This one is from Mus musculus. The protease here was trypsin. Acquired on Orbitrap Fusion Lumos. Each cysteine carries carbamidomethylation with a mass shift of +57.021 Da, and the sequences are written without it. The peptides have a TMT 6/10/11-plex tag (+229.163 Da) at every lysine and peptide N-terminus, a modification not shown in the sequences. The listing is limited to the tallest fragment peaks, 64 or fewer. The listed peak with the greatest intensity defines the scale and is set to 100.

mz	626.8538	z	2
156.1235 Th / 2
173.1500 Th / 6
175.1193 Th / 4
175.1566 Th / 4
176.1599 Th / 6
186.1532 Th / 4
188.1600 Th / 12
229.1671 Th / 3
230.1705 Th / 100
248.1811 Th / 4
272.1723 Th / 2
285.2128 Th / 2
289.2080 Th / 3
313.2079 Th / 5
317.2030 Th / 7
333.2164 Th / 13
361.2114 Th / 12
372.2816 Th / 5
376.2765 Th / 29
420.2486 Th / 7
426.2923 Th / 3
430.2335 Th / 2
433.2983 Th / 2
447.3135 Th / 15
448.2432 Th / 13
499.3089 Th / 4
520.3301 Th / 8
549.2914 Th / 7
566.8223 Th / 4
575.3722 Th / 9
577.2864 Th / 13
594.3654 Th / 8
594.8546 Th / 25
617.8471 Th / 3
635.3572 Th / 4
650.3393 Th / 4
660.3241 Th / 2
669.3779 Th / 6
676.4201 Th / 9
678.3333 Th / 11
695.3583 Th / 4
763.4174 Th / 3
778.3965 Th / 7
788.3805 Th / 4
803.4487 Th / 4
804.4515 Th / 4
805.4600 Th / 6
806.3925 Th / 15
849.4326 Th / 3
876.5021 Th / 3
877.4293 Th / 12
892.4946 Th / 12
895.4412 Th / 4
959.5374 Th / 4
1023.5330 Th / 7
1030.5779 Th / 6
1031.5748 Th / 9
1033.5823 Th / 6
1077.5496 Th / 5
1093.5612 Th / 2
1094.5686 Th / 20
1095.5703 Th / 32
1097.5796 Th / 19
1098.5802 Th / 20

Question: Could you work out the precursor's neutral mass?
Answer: 1251.693 Da. Working: subtract the proton mass 1.00728 from the m/z, then multiply by 2.

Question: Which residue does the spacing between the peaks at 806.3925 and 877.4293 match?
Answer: The gap equals 71.0368 and corresponds to alanine (A), which has a residue mass of 71.0371.

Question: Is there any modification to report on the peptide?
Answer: None.

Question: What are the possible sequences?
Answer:
* MSETQAK (99%)

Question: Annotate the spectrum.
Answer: y1 376.2765 | y2 447.3135 | y3 575.3722 | y4 676.4201 | y5 805.4600 | y6 892.4946 | b1 361.2114 | b2 448.2432 | b3 577.2864 | b4 678.3333 | b5 806.3925 | b6 877.4293 | b2-H2O 430.2335 | b4-H2O 660.3241 | b5-H2O 788.3805 | a1 333.2164 | a2 420.2486 | a3 549.2914 | a4 650.3393 | a5 778.3965 | a6 849.4326 | parent-H2O++ 617.8471 | tag ion 230.1705

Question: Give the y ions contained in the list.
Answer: y1, y2, y3, y4, y5 and y6.